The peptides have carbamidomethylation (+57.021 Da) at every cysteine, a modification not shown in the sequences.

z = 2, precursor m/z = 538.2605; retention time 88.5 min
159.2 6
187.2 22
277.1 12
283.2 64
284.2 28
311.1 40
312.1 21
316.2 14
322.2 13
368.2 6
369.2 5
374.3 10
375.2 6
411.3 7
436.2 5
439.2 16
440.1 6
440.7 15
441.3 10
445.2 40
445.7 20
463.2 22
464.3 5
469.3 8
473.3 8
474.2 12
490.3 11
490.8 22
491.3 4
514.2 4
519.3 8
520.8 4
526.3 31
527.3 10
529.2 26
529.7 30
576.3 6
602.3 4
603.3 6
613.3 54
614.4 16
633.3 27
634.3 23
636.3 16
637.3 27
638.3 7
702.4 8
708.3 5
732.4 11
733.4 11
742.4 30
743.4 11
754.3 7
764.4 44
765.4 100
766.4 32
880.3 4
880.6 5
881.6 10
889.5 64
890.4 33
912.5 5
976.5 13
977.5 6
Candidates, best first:
1. VSFESGFFR [confident]
Modifications: none
Calculated monoisotopic mass: 1074.5134 Da
Share of listed intensity explained: 38%
Bond coverage: 7 of 8
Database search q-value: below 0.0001
Residues whose order the peaks leave open: F8-R9
Peak labels:
159.2 → a2
187.2 → b2
316.2 → b3-H2O
322.2 → y2
436.2 → y7-H2O²⁺
445.2 → y7²⁺ or b4-H2O
463.2 → b4
464.3 → b4 13C
469.3 → y3
526.3 → y4
527.3 → y4 13C
529.2 → p-H2O²⁺
613.3 → y5
614.4 → y5 13C
742.4 → y6
743.4 → y6 13C
754.3 → b7
889.5 → y7
890.4 → y7 13C
976.5 → y8
977.5 → y8 13C

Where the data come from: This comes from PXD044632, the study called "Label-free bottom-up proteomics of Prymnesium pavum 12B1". Species: Prymnesium parvum. Recorded for this sample: strain: 12B1; material: lyophilized cell pellet; extract: tryptic peptides (urea/SDS lysate). The protein sample was treated with trypsin for digestion. Spectra from Orbitrap Fusion, fragmentation method CID. Fragment m/z values are accurate only to about 0.5.